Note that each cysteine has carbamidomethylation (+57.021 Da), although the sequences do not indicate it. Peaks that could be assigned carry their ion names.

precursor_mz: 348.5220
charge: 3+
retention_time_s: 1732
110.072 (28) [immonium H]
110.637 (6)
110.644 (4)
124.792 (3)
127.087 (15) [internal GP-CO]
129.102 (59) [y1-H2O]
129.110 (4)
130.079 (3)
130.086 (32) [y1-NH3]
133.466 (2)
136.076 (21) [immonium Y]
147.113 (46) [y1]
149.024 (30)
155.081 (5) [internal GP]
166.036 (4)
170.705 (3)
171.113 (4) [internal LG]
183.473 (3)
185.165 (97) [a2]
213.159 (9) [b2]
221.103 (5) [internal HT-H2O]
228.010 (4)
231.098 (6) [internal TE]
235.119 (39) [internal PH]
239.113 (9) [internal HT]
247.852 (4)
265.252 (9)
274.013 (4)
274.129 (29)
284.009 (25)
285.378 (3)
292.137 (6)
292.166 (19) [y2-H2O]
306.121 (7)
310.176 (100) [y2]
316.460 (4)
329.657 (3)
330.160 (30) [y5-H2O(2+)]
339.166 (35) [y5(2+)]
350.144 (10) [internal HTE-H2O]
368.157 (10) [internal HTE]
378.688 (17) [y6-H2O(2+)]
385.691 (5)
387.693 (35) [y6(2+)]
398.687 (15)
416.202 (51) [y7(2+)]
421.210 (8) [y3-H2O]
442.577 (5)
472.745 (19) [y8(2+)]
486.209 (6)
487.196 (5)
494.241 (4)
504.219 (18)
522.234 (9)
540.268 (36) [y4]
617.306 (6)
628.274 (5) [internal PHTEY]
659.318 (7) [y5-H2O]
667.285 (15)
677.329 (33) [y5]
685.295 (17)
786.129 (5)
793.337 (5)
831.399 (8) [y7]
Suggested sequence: VLGPHTEYK
Certainty: secure, 99%
Alternatives: n/a
Molecular formula: C48H74N12O14
Error: -0.5 ppm
Matched intensity: 74%
Cleavages seen: 7 of 8
Organism: Homo sapiens
Neutral mass: 1042.544 Da

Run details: The origin of the sample is Homo sapiens. Fragmentation technique: HCD.